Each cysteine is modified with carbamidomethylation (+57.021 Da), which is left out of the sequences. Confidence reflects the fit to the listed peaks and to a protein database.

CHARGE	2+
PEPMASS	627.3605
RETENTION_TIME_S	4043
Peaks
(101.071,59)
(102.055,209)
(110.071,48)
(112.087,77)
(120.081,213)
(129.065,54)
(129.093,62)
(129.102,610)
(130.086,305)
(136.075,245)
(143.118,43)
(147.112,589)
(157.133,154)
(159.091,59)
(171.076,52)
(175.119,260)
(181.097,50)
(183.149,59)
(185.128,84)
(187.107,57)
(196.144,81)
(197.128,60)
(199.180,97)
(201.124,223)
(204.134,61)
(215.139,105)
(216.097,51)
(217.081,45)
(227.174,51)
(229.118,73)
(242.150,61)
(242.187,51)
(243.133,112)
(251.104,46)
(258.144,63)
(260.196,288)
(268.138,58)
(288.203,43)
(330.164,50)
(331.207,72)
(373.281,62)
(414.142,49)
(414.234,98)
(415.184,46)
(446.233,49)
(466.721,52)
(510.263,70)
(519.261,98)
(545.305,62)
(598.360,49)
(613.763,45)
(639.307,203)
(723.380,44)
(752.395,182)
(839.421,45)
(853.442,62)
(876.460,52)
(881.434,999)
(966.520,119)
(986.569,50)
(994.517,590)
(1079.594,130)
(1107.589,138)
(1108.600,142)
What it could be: {"(-17.03)-QRLEEIEIIK": "99%"}
Modified residues: cyclisation to pyroglutamate on the N-terminus
Elemental formula: C56H96N14O18
Error: +3.0 ppm
Backbone bonds with an ion: 7 of 9
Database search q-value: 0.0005
Protein: NFX1-type zinc finger-containing protein 1 (ZNFX1, Q9P2E3)
Position in protein: 1638-1647
Neutral mass: 1252.706 Da
Residues the ladder does not order: Q1-R2, L3-E4
Fragment ions:
mz,ion
101.07,imm. Q
102.06,imm. E
112.09,imm. R-NH3
129.10,y1-H2O
130.09,y1-NH3
147.11,y1
199.18,II-CO internal
215.14,LE-CO internal
227.17,II internal
242.19,y2-H2O
243.13,LE internal
260.20,y2
268.14,b2
373.28,y3
510.26,b4
545.31,b9-H2O²⁺
639.31,b5
752.40,b6
853.44,a7
881.43,b7
966.52,a8
986.57,y8
994.52,b8
1107.59,b9
1108.60,b9 13C

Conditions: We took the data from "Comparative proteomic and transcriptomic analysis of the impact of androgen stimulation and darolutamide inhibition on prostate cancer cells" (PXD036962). Sample: Homo sapiens. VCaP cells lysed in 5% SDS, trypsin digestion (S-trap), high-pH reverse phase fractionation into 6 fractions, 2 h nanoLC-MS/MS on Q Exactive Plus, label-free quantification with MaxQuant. Conditions of this sample: strain: VCaP; material: prostate cancer cell line. The protease used was trypsin. Fragment spectra were generated by HCD and measured on Q Exactive Plus.